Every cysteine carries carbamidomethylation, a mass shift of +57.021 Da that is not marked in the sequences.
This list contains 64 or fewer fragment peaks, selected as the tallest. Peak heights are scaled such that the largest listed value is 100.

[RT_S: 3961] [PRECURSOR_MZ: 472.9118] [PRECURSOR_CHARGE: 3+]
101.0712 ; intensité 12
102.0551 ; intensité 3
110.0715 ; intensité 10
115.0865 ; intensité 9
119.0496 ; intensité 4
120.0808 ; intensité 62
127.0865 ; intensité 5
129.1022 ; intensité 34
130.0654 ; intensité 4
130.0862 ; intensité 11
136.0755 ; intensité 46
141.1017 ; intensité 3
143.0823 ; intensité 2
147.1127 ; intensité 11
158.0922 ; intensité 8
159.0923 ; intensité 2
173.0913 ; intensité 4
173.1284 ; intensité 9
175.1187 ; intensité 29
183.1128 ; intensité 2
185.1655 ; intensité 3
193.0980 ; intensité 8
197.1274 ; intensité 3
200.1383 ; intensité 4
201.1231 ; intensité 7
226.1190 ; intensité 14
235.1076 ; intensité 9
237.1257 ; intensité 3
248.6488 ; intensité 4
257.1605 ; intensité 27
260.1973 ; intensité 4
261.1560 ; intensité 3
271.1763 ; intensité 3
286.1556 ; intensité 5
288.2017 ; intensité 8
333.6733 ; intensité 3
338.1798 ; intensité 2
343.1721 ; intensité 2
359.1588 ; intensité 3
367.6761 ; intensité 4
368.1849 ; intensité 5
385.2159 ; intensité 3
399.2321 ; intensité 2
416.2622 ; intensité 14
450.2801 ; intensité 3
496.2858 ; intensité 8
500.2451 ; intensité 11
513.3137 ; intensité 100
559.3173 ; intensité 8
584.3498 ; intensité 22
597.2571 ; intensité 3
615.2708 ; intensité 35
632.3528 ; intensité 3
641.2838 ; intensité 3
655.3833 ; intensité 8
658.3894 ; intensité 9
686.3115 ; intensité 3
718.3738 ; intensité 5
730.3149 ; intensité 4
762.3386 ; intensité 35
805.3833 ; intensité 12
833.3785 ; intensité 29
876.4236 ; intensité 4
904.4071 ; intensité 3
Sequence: DLRDDFAAPQLR (0.99)
Mods: none
Calculated monoisotopic mass: 1415.7157 Da
Matched intensity: 66%
Cleavages seen: 9 of 11
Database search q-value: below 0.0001
Source protein: RNA-binding transcriptional accessory protein (IGS65_004305, A0AAX1K4J3)
Position in protein: 610-621
Species: Streptococcus mutans
Measured neutral mass: 1415.714 Da
Order taken from the database: D1-R3
Peak labels:
* 513.31 = y4
* 120.08 = imm. F
* 762.34 = b6
* 615.27 = b5
* 833.38 = b7
* 175.12 = y1
* 257.16 = y4++
* 584.35 = y5
* 416.26 = y3
* 226.12 = int. PQ
* 805.38 = a7
* 101.07 = imm. Q
* 500.25 = b4
* 115.09 = int. AA-CO
* 655.38 = y6
* 158.09 = y1-NH3
* 496.29 = y4-NH3
* 288.20 = y2
* 201.12 = a2
* 248.65 = y4-NH3++
* 876.42 = a8
* 385.22 = b3
* 904.41 = b8
* 597.26 = b5-H2O
* 271.18 = y2-NH3
* 399.23 = y3-NH3
* 143.08 = int. AA

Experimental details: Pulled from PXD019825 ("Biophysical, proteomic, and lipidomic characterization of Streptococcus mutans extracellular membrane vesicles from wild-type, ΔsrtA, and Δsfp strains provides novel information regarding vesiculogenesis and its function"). Organism: Streptococcus mutans serotype C. Experimental condition: material: cytoplasmic membrane; medium: Terleckyj defined medium; genotype: srtA deletion. Cleaved with trypsin. Instrument for these spectra: Q Exactive HF.